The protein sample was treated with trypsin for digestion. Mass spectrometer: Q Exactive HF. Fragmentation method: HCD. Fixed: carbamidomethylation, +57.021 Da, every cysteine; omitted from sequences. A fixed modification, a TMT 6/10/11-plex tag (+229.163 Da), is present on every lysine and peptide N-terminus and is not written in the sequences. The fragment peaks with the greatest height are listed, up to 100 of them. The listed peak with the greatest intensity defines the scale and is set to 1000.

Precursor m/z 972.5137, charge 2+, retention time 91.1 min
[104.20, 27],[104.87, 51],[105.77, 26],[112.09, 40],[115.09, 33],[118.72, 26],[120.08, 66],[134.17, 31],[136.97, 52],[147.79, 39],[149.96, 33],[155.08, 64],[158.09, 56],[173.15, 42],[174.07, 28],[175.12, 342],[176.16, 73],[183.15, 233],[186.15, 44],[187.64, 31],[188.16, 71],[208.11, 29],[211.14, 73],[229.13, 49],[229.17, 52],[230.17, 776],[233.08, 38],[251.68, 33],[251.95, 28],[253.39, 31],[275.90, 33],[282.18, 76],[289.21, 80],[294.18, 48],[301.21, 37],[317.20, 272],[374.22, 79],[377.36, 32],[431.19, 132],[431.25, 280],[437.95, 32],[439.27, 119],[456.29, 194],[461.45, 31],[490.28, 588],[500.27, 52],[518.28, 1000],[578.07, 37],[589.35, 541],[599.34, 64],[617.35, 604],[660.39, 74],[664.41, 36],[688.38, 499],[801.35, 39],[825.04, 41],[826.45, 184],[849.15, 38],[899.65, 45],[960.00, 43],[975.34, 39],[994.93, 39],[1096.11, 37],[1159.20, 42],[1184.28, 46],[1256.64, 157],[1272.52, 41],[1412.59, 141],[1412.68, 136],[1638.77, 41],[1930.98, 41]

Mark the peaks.
175.12 y1
456.29 y4
826.45 y8
1256.64 y12
317.20 b1
374.22 b2
431.25 b3
518.28 b4
617.35 b5
688.38 b6
158.09 y1-NH3
229.13 y2-NH3
439.27 y4-NH3
500.27 b4-H2O
599.34 b5-H2O
289.21 a1
490.28 a4
589.35 a5
660.39 a6
155.08 int(PG)
183.15 int(PL-CO)
211.14 int(PL)
282.18 int(PLA)
431.19 int(PGFE)
112.09 Imm-R-NH3
120.08 Imm-F
230.17 tag ion

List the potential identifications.
SGGSVAPGFEGGQQPLAR
Confidence: 99%

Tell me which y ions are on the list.
y1, y4, y8 and y12.

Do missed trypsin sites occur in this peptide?
None.

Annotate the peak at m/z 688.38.
The identity of the m/z 688.38 peak is b6: the first 6 residues (SGGSVA), charge 1+.

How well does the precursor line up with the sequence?
Theoretical m/z 972.5105; mass error +3.3 ppm.